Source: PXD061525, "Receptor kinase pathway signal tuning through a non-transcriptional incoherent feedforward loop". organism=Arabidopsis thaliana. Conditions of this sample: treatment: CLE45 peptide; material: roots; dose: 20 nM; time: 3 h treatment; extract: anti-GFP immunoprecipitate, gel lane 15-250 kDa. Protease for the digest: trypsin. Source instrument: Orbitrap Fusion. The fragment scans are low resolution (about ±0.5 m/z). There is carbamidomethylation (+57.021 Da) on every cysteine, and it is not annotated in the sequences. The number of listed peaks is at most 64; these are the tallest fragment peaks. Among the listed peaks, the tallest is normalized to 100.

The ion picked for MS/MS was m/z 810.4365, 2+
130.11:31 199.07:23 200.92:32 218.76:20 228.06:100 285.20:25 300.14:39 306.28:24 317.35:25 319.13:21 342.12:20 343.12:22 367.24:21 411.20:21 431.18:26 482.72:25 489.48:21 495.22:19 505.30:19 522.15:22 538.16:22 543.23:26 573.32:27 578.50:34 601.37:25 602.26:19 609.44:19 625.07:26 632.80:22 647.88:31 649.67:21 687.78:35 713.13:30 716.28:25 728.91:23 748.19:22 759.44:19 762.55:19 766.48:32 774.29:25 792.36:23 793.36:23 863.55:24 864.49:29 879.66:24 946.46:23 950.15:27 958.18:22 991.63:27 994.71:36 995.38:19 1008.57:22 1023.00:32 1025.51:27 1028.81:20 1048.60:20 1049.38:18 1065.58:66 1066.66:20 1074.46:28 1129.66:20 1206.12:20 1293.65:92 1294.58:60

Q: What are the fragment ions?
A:
317.35,y3+
431.18,y4+
578.50,y5+
762.55,y7+
863.55,y8+
994.71,y9+
1065.58,y10+
1293.65,y12+
228.06,b2+
130.11,y1-NH3+
300.14,y3-NH3+
1048.60,y10-NH3+
538.16,b5-NH3+
609.44,b6-NH3+
1025.51,b10-NH3+
1066.66,y10+ M+1
1294.58,y12+ M+1

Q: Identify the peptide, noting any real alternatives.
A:
  LNVPMAMTLAFNGLK (0.99)